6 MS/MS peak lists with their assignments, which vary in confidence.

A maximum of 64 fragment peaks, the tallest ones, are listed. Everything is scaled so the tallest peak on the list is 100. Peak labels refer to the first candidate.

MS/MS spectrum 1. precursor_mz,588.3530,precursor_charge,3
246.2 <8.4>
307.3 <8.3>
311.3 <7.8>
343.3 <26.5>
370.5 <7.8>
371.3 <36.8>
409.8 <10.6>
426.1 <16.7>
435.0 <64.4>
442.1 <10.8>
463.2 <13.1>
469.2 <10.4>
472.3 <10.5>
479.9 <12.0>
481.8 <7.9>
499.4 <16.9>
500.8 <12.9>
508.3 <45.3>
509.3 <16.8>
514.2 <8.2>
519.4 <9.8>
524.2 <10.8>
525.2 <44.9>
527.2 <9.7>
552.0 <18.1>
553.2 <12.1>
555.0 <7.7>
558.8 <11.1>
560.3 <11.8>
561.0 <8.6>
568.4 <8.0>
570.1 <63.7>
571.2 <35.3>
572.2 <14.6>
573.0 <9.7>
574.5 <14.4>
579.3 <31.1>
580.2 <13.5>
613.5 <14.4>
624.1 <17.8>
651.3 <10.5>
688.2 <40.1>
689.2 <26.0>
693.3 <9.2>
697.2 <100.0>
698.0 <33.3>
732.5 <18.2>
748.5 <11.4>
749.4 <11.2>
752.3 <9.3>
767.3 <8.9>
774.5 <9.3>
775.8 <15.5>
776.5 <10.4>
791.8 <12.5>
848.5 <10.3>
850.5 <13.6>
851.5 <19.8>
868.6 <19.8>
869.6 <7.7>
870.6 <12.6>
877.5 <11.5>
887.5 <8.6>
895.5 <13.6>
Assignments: 697.2 y13++, 435.0 y8++, 525.2 b6 or b11++, 371.3 b4, 868.6 y8, 499.4 y9++, 613.5 y5, 895.5 b9, 877.5 b9-H2O, 869.6 y8 isotope
Proposed peptides: {"VGTIPGQLEPGTLIVIR": "75%", "another sequence or form": "25%"}
Neutral mass: 1762.037 Da

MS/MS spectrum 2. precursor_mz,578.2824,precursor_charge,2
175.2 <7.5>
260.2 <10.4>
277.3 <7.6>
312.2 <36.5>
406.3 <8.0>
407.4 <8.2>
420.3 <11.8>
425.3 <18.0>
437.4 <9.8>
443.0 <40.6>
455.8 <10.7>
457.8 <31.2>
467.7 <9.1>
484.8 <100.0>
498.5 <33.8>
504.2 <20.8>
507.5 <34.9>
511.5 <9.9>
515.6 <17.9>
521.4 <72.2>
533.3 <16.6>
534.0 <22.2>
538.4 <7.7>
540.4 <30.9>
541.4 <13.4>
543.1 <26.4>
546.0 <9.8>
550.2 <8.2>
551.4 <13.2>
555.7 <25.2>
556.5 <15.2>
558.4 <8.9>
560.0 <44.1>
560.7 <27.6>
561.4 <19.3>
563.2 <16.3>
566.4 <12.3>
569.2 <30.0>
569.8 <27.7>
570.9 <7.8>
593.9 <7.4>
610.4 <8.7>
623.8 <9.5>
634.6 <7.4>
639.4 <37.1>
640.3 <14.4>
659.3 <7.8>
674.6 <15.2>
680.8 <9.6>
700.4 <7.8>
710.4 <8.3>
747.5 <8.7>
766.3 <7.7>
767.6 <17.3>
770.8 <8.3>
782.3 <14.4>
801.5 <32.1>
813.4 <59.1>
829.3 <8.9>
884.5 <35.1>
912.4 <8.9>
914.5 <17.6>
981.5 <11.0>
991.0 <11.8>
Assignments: 813.4 y6, 443.0 y7++, 639.4 y5, 312.2 y2, 884.5 y7, 507.5 y8++, 540.4 y4, 569.2 precursor-H2O++, 543.1 y9++, 425.3 y3, 640.3 y5 isotope, 541.4 y4 isotope, 981.5 b9, 407.4 y6++, 175.2 y1
Proposed peptides: {"AAEAC[Propionamide]VDLHR": "75%", "another sequence or form": "25%"}
Neutral mass: 1154.550 Da

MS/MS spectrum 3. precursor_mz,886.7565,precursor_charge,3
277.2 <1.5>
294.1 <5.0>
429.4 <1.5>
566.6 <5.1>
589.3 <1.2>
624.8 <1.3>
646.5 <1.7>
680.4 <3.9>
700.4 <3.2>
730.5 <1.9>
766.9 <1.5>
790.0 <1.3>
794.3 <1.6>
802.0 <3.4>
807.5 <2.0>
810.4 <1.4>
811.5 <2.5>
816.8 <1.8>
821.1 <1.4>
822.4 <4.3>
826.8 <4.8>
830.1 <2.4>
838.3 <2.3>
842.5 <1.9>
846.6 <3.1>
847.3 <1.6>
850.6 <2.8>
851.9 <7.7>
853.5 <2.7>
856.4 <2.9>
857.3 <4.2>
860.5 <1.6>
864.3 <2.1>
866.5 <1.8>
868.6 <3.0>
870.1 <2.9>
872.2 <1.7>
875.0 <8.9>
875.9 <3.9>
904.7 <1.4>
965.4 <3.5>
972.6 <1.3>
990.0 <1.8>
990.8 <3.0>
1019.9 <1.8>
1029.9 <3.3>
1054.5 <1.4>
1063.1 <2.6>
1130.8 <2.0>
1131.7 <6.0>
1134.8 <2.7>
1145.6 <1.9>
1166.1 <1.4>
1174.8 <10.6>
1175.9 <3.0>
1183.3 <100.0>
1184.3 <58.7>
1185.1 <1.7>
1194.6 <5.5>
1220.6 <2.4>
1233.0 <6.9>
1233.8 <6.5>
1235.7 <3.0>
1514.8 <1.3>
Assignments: no ion series assigned
Proposed peptides: unidentified
Neutral mass: 2657.248 Da

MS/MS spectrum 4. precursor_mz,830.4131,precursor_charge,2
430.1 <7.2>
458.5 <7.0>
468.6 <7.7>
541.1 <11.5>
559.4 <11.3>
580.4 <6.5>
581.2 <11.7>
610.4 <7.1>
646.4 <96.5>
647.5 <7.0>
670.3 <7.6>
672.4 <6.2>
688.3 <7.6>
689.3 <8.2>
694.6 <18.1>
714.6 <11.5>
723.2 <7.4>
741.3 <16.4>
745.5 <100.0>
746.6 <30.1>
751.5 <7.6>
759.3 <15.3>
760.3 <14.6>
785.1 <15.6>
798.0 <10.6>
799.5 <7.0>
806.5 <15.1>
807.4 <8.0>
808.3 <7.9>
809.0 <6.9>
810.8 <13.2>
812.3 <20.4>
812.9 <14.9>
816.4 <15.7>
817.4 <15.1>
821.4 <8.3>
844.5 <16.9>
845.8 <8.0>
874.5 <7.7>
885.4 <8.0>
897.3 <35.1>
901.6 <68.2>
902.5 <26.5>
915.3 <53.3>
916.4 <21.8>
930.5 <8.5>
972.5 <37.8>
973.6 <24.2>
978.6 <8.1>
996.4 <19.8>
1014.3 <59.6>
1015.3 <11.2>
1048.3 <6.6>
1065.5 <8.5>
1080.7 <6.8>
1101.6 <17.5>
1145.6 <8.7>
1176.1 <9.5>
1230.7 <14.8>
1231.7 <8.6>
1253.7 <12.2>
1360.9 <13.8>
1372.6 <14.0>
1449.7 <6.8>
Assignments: 745.5 y7, 646.4 y6, 901.6 y9, 1014.3 b10, 915.3 b9, 972.5 y10, 897.3 b9-H2O, 746.6 y7 isotope, 902.5 y9 isotope, 973.6 y10 isotope, 916.4 b9 isotope, 996.4 b10-H2O, 1101.6 y11, 844.5 y8, 741.3 b7-H2O, 816.4 b8, 759.3 b7, 1230.7 y12, 1372.6 b14, 541.1 b5-H2O, 559.4 y5, 1015.3 b10 isotope, 1231.7 y12 isotope, 821.4 precursor-H2O++, 670.3 b6-H2O, 688.3 b6, 430.1 b4, 647.5 y6 isotope, 458.5 y4
Proposed peptides: {"N[Deamidated]GQEEEAGVVSTGLIR": "95%"}
Theoretical neutral mass: 1658.8111 Da
Precursor mass error: +0.3 ppm
Matched intensity: 68%
Bonds covered: 10 of 15
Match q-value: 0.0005
Neutral mass: 1658.812 Da
Order not fixed by the main ion series: N1-E4, G13-L14, I15-R16

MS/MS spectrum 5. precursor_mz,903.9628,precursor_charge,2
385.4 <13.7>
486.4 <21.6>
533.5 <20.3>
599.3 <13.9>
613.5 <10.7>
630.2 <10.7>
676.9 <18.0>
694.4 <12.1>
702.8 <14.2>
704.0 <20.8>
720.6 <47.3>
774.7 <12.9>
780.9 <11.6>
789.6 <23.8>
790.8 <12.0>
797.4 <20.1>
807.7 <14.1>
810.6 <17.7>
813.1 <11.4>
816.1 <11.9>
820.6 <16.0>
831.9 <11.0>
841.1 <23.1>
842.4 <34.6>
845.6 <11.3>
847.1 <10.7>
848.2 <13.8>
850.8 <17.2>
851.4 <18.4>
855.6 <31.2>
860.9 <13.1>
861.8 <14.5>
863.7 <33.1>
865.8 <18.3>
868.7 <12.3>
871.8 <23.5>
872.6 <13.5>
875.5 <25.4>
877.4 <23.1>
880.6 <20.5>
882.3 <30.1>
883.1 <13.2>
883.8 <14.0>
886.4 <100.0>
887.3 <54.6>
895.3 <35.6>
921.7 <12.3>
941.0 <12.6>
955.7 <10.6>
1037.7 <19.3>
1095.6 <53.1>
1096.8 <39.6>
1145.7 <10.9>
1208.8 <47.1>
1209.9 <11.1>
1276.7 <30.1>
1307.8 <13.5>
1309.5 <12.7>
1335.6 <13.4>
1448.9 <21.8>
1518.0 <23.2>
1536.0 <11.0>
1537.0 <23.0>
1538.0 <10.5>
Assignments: 886.4 b8, 887.3 b8 isotope, 1095.6 y9, 720.6 y6, 1208.8 y10, 1096.8 y9 isotope, 895.3 precursor-H2O++, 789.6 y7-H2O, 486.4 y4, 704.0 y12++, 807.7 y7, 599.3 b6, 385.4 y3, 1307.8 y11, 921.7 y8, 694.4 b7-H2O, 1209.9 y10 isotope
Proposed peptides: {"VEGDVVIC[Propionamide]NSPHTIPR": "90%"}
Theoretical neutral mass: 1805.9094 Da
Precursor mass error: +0.9 ppm
Matched intensity: 40%
Bonds covered: 9 of 15
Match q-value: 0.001
Organism: Canis lupus
Neutral mass: 1805.911 Da
Order not fixed by the main ion series: V1-D4, P11-H12, I14-R16

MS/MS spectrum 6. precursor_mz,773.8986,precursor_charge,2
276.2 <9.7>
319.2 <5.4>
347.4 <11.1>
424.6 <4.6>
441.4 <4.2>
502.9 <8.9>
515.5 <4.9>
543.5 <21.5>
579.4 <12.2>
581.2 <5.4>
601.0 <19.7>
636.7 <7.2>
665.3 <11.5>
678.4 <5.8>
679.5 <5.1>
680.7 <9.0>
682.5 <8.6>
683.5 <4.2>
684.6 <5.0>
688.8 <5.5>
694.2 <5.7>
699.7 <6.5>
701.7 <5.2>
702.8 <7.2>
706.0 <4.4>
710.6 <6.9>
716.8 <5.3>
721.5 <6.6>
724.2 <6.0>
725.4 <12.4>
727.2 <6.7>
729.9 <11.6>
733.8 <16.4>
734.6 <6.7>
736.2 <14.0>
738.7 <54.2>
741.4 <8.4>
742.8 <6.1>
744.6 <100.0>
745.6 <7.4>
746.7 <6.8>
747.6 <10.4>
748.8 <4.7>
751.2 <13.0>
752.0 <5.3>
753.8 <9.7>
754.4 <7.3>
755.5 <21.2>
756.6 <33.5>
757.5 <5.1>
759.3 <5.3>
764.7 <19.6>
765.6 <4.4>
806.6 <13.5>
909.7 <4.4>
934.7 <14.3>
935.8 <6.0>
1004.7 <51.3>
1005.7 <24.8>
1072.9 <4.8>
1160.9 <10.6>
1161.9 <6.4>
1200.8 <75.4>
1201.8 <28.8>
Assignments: 1200.8 y10, 738.7 y13++, 1004.7 y8, 1201.8 y10 isotope, 1005.7 y8 isotope, 543.5 b6, 601.0 y10++, 665.3 y12++, 347.4 b4, 276.2 b3, 502.9 y8++, 721.5 y5, 515.5 a6
Proposed peptides: {"AFGAPVPSVQW[Dioxidation]LDK": "85%", "another sequence or form": "15%"}
Theoretical neutral mass: 1545.7827 Da
Precursor mass error: -0.1 ppm
Matched intensity: 38%
Bonds covered: 6 of 13
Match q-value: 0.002
Organism: Canis lupus
Neutral mass: 1545.783 Da
Order not fixed by the main ion series: P5-V6, P7-V9, Q10-K14

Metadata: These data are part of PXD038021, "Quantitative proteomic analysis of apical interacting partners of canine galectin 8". This sample is of Canis lupus familiaris origin. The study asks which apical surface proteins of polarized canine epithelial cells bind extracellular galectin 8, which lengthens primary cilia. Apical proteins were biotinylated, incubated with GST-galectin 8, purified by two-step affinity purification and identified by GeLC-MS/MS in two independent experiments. The sample: treatment: GST-galectin 8 pull-down; extract: apical biotinylation and two-step affinity purification. Proteins were cut into peptides with trypsin. Measured on LTQ Orbitrap Elite (CID). Fragments were measured at unit resolution, so match them within 0.5 m/z.